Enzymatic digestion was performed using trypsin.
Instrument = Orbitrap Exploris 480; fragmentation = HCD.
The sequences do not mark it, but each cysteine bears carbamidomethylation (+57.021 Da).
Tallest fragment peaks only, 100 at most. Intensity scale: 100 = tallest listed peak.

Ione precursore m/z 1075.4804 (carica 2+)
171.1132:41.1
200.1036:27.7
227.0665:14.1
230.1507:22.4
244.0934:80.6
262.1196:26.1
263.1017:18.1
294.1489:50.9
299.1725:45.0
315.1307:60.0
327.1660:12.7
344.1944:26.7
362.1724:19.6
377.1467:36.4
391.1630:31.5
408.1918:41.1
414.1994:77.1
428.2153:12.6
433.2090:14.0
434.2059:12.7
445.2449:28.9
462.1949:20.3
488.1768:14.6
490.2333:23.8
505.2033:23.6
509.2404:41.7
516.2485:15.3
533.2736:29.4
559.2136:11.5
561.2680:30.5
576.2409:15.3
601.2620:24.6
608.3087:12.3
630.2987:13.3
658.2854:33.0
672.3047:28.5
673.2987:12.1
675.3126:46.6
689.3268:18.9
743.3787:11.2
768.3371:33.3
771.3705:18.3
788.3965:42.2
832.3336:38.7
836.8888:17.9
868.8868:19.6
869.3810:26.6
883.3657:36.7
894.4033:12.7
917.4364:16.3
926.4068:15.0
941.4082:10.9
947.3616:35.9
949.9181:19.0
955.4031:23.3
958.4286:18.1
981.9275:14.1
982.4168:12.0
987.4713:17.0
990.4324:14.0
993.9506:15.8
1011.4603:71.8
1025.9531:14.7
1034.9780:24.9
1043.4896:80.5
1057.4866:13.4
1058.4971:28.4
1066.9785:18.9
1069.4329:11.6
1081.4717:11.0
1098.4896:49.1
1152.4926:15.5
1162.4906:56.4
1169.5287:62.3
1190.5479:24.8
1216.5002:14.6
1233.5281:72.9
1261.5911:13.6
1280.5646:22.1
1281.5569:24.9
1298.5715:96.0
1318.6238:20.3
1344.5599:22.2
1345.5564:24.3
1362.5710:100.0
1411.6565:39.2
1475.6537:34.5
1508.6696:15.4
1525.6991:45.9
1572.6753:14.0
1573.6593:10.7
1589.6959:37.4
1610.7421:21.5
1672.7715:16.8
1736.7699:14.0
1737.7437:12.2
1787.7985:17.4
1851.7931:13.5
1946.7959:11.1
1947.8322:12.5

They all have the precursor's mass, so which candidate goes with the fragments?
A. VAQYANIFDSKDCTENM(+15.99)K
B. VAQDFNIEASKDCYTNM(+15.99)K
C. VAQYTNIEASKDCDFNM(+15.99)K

Selected: B, VAQDFNIEASKDCYTNM(+15.99)K. Series b and y, matched ions: 9 for A, 25 for B and 8 for C.

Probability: 99%
Fragment assignments:
- b2, 171.1132
- internal AQ, 200.1036
- y2-CH4SO, 230.1507
- internal QD, 244.0934
- internal FN, 262.1196
- internal DF, 263.1017
- y2, 294.1489
- b3, 299.1725
- internal AQD, 315.1307
- y3-CH4SO, 344.1944
- internal DFN, 377.1467
- y3-NH3, 391.1630
- y3, 408.1918
- b4, 414.1994
- internal NIEA, 428.2153
- y4-CH4SO, 445.2449
- internal DFNI, 490.2333
- internal QDFN, 505.2033
- y4, 509.2404
- a5, 533.2736
- b5, 561.2680
- y5-CH4SO, 608.3087
- b6-NH3, 658.2854
- y5, 672.3047
- b6, 675.3126
- y6-CH4SO, 768.3371
- b7-NH3, 771.3705
- b7, 788.3965
- y6, 832.3336
- y14-CH4SO++, 836.8888
- y14++, 868.8868
- y14++ iso1, 869.3810
- y7-CH4SO, 883.3657
- y15-CH4SO++, 894.4033
- b8, 917.4364
- y15++, 926.4068
- y7, 947.3616
- y16-CH4SO++, 958.4286
- y16++, 990.4324
- y17-CH4SO++, 993.9506
- y8-CH4SO, 1011.4603
- y17++, 1025.9531
- precursor-CH4SO++, 1043.4896
- precursor-NH3++, 1066.9785
- y9-CH4SO, 1098.4896
- y9, 1162.4906
- y10-CH4SO, 1169.5287
- y10-NH3, 1216.5002
- y10, 1233.5281
- y11-CH4SO, 1298.5715
- b12, 1318.6238
- y11-H2O, 1344.5599
- y11-H2O iso1, 1345.5564
- y11, 1362.5710
- y12-CH4SO, 1411.6565
- y12, 1475.6537
- y13-CH4SO, 1525.6991
- y13-NH3, 1572.6753
- y13, 1589.6959
- y14-CH4SO, 1672.7715
- y14, 1736.7699
- y15-CH4SO, 1787.7985
- y15, 1851.7931